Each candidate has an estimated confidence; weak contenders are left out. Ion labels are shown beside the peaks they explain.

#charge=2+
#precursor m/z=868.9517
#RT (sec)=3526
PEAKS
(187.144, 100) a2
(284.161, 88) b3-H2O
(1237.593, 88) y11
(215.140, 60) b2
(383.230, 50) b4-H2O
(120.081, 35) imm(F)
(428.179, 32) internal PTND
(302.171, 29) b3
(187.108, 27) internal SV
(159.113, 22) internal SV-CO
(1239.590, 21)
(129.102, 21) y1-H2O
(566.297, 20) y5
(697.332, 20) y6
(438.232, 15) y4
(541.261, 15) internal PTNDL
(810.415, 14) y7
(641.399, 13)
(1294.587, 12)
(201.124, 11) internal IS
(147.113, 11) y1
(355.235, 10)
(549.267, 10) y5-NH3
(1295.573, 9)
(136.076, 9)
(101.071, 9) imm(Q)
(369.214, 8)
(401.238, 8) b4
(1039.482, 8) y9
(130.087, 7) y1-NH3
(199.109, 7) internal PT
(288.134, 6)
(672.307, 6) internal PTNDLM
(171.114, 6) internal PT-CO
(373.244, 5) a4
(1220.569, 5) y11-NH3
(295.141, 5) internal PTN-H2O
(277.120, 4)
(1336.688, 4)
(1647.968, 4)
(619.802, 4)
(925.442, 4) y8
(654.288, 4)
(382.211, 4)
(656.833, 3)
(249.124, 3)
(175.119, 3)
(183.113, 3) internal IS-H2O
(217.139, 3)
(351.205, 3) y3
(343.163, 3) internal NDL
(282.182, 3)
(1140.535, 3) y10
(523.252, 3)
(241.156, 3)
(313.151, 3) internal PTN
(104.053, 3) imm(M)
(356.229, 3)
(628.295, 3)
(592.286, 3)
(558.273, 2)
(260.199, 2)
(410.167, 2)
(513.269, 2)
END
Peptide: TISVVPTNDLMQSGFK (0.99)
Calculated monoisotopic mass: 1735.8815 Da | Matched intensity: 83% | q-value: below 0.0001 | Protein: Mechanosensitive ion channel family protein (FUT82_05795, A0AAE6ISR3) | Protein positions: 231-246 | Neutral mass: 1735.889 Da | Order not fixed by the main ion series: T1-I2, G14-F15

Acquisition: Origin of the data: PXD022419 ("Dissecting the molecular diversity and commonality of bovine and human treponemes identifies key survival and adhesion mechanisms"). Recorded for this sample: material: cell pellet. Digestion: trypsin. Mass spectrometer: Q Exactive.